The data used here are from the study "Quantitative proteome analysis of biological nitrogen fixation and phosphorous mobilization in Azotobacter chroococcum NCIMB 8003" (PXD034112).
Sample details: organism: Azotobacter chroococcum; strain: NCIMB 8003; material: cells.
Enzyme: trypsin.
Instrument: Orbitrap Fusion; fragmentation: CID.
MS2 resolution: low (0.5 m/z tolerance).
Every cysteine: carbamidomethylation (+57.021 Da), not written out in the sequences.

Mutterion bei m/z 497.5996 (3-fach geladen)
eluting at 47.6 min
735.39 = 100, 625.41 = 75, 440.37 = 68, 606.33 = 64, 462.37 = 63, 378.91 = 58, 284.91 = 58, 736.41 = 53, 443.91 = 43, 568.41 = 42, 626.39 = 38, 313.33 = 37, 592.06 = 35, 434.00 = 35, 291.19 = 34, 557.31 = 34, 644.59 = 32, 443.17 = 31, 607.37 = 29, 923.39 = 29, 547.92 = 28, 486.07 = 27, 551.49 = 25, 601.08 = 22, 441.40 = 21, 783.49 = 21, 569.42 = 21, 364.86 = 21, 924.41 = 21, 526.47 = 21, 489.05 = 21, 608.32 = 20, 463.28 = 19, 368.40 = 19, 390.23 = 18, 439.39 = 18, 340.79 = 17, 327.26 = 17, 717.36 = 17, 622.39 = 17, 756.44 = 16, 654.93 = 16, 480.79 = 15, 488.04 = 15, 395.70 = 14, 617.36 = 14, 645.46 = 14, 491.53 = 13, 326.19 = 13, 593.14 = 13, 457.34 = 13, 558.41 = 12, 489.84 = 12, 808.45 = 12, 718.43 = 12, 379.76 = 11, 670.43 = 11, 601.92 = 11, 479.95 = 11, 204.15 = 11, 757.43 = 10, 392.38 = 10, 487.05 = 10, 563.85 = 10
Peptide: RGLIQGMEDTVSGK (firm, 99%)
Modified residues: none
Molecular formula: C61H107N19O22S
Share of listed intensity explained: 62%
Order taken from the database: R1-L3, D9-T10, G13-K14
Marked peaks: 204.15 is y2; 291.19 is y3; 390.23 is y4; 606.33 is y6; 735.39 is y7; 368.40 is y7²⁺; 434.00 is y8²⁺; 923.39 is y9; 462.37 is y9²⁺; 526.47 is y10²⁺; 327.26 is b3; 440.37 is b4; 568.41 is b5; 284.91 is b5²⁺; 625.41 is b6; 313.33 is b6²⁺; 756.44 is b7; 378.91 is b7²⁺; 443.17 is b8²⁺; 551.49 is b10²⁺; 601.08 is b11²⁺; 644.59 is b12²⁺; 441.40 is b4 M+1; 569.42 is b5 M+1; 626.39 is b6 M+1; 736.41 is y7 M+1; 757.43 is b7 M+1; 924.41 is y9 M+1